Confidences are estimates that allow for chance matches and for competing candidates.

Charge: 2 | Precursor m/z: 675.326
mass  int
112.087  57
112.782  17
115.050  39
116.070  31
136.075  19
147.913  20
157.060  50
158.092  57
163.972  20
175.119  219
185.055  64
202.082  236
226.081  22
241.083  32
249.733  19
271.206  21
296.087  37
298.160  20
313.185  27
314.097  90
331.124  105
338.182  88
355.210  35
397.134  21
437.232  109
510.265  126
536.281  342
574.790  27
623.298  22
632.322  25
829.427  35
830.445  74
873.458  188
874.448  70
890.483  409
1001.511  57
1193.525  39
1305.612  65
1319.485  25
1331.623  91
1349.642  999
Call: SNEEPTRPTYR - confident
PTMs: none | Elemental formula: C56H88N18O21 | Calculated mass: 1348.6371 Da | Matched intensity: 80% | Organism: Priestia megaterium | Measured neutral mass: 1348.637 Da
Annotated peaks: 1349.642 [parent], 890.483 [y7], 536.281 [y4], 202.082 [b2], 175.119 [y1], 873.458 [y7-NH3], 510.265 [y8++], 437.232 [y7-NH3++], 331.124 [b3], 314.097 [b3-NH3], 338.182 [y2], 185.055 [b2-NH3], 1001.511 [y8-H2O], 112.087 [R-NH3 immonium], 158.092 [y1-NH3], 355.210 [internal-PTR], 574.790 [y9++], 623.298 [y10-NH3++], 136.075 [Y immonium]

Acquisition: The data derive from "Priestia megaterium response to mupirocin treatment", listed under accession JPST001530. The sample derives from Priestia megaterium NBRC 15308 = ATCC 14581. Experimental condition: strain: NBRC 15308 (ATCC 14581). Proteins were cut into peptides with trypsin. Measured on Q Exactive.